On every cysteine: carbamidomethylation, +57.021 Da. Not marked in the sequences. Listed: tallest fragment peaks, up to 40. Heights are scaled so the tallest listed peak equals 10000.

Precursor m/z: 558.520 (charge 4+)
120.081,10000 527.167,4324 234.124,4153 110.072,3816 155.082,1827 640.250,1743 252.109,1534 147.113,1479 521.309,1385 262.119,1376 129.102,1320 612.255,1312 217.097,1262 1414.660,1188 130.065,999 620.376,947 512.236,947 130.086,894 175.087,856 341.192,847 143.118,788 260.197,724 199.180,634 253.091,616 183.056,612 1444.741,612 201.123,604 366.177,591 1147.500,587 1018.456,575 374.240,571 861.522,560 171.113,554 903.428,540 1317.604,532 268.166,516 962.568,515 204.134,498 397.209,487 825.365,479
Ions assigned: 147.11 [y1 +K], 260.20 [y2 +I], 374.24 [y3 +N], 521.31 [y4 +F], 620.38 [y5 +V], 861.52 [y8 +GAI], 962.57 [y9 +T], 1444.74 [y13], 252.11 [b2 +HN], 527.17 [b4 +CD], 640.25 [b5 +I], 129.10 [y1-H2O], 130.09 [y1-NH3], 612.26 [a5], 234.12 [internal FN-CO], 253.09 [internal DH], 262.12 [internal FN], 110.07 [Imm-H], 120.08 [Imm-F]
Best match: HNCDIFTEDHTGAIVFNIK
Estimated probability: 99%
Mods: only the fixed ones | Calculated monoisotopic mass: 2230.0477 Da | Share of listed intensity explained: 70% | Backbone bonds with an ion: 11 of 18 | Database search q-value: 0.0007 | Measured neutral mass: 2230.051 Da | Order taken from the database: H1-N2, C3-D4, T7-H10, G12-I14

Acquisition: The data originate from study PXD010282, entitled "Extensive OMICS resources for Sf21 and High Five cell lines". Species in the dataset: Spodoptera frugiperda and Trichoplusia ni. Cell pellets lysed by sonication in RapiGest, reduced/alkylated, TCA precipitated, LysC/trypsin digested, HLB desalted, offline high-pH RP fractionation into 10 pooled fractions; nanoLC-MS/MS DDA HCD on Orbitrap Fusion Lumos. The sample: strain: Sf21; material: cells; extract: tryptic peptides, high pH reversed-phase prefractionated; method: MaxQuant Andromeda peak list, HCD FTMS. Peptides were generated by digestion with trypsin. Multiply charged fragments may be listed at their singly charged m/z, since the data were charge-deconvoluted.